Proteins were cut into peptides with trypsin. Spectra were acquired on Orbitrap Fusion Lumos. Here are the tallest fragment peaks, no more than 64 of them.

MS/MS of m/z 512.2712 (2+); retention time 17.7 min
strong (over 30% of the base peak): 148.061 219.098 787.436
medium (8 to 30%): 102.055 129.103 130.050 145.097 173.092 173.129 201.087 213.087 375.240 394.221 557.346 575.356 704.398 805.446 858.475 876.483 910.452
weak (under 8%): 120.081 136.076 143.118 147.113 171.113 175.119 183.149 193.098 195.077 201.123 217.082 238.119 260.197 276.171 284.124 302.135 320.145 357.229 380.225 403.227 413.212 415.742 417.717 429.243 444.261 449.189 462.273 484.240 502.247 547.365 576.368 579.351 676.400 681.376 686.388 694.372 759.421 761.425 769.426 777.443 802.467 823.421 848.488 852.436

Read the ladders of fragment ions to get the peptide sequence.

The neutral mass of the precursor (m/z 512.2712, 2+) is 1022.528 Da.

The y ladder begins at 19.018 (water plus a proton) and is read from the C-terminus:
y1 148.061: +129.043 = E
y2 219.098: +71.037 = A
y3 320.145: +101.047 = T
y4 449.189: +129.044 = E
End of the y ladder to MH+: 574.35 = a gap, not read here

b ladder as read from the N-terminus, with a proton (1.007) as the base:
b2 276.171: +275.164 = a gap that could be F + K
b3 375.240: +99.069 = V
b4 462.273: +87.033 = S
b5 575.356: +113.083 = L/I
b6 704.398: +129.042 = E
b7 805.446: +101.048 = T
b8 876.483: +71.037 = A
From the last b ion up to MH+ less water: 129.04 = E

Result: {275.164}VSLETAE, incomplete where a mass is shown. L = Leu or Ile.

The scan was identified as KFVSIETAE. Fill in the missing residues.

275.164: KF, 275.163 by calculation
Peptide mass: 1022.528 Da (calculated).

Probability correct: 99%
Assigned peaks: imm(E) 102.055, imm(F) 120.081, y1-H2O 130.050, internal-TA-CO 145.097, y1 148.061, internal-TA 173.092, internal-SI-CO 173.129, y2-H2O 201.087, internal-SI 201.123, y2 219.098, b2 276.171, y3-H2O 302.135, y3 320.145, b3-H2O 357.229, b3 375.240, b7-H2O++ 394.221, b7++ 403.227, b4-H2O 444.261, y4 449.189, b4 462.273, a5 547.365, b5-H2O 557.346, b5 575.356, a6 676.400, b6-H2O 686.388, b6 704.398, b7-H2O 787.436, b7 805.446, a8 848.488, b8-H2O 858.475, b8 876.483